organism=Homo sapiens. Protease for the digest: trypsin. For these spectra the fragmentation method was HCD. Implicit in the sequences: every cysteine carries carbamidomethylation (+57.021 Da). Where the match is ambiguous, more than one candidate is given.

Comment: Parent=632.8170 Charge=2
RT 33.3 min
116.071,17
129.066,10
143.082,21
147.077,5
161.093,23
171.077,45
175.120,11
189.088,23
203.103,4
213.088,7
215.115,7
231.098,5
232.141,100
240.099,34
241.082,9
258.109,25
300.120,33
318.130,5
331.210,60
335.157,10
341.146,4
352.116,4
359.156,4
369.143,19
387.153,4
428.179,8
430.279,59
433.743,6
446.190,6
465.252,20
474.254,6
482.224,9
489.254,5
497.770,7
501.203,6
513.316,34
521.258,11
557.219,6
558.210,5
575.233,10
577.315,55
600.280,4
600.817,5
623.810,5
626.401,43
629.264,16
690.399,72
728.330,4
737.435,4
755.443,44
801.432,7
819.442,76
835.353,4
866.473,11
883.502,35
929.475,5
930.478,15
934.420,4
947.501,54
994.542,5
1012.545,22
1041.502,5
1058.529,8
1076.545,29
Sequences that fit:
- STEQELM(ox)VVGR - 99%
Modifications: oxidation on M7 | Elemental formula: C51H89N15O20S | Precursor mass error: +5.2 ppm | Source protein: Sodium/glucose cotransporter 4 (SLC5A9, Q2M3M2) | Position in protein: 421-431 | Neutral mass: 1263.619 Da | Order not fixed by the main ion series: S1-T2
Peak labels: a2 at 161.093 | b2-18 at 171.077 | y1 at 175.120 | b2 at 189.088 | internal TE-28 at 203.103 | internal TE-18 at 213.088 | y2-17 at 215.115 | internal TE at 231.098 | y2 at 232.141 | internal EQ-18 at 240.099 | internal EQ at 258.109 | b3-18 at 300.120 | b3 at 318.130 | y3 at 331.210 | internal TEQ-18 at 341.146 | internal TEQ at 359.156 | internal EQE-18 at 369.143 | internal EQE at 387.153 | b4-18 at 428.179 | y4 at 430.279 | b4 at 446.190 | y8-18^2 at 465.252 | y8^2 at 474.254 | y5-64 at 513.316 | b5-18 at 557.219 | b5-17 at 558.210 | b5 at 575.233 | y5 at 577.315 | p-64^2 at 600.817 | p-18^2 at 623.810 | y6-64 at 626.401 | y6 at 690.399 | y7-64 at 755.443 | y7-18 at 801.432 | y7 at 819.442 | b7 at 835.353 | y8-64 at 883.502 | y8-17 at 930.478 | b8 at 934.420 | y8 at 947.501 | y9-64 at 1012.545 | y9-18 at 1058.529 | y9 at 1076.545